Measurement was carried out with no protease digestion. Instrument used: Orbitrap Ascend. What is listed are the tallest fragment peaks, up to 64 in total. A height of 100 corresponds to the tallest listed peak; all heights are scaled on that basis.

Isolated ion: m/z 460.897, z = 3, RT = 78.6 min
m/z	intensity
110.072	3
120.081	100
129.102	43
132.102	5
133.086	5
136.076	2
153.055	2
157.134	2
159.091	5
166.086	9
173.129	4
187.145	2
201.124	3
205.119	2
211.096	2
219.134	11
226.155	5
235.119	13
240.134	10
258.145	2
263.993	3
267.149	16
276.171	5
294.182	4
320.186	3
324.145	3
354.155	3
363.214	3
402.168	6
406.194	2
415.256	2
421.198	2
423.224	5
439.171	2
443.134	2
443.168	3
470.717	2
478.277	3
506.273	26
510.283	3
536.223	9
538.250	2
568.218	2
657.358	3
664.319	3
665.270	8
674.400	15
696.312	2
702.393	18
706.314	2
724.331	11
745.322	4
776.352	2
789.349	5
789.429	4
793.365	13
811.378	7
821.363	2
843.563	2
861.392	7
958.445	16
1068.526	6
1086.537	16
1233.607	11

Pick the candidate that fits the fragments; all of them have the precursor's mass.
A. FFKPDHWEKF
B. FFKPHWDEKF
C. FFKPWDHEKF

B
How many b and y ions does each candidate match? 7 for A, 9 for B and 7 for C.

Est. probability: 99%
What each peak is:
| m/z | ion |
|---|---|
| 120.081 | immonium F |
| 267.149 | a2 |
| 1086.537 | y8 |
| 793.365 | PHWDEK internal |
| 235.119 | PH internal |
| 1233.607 | y9 |
| 724.331 | y5 |
| 240.134 | EK-H2O internal |
| 536.223 | PHWD internal |
| 166.086 | y1 |
| 665.270 | PHWDE internal |
| 861.392 | y6 |
| 1068.526 | y8-H2O |
| 159.091 | immonium W |
| 276.171 | y2-H2O |
| 226.155 | KP internal |
| 423.224 | y3 |
| 294.182 | y2 |
| 363.214 | KPH internal |
| 657.358 | b5 |
| 110.072 | immonium H |
| 324.145 | HW internal |
| 354.155 | y5-NH3 2+ |
| 510.283 | FKPH internal |
| 439.171 | HWD internal |
| 706.314 | y5-H2O |
| 538.250 | y4 |
| 406.194 | y3-NH3 |
| 470.717 | y7-H2O 2+ |
| 568.218 | HWDE internal |
| 258.145 | EK internal |
| 421.198 | PHW internal |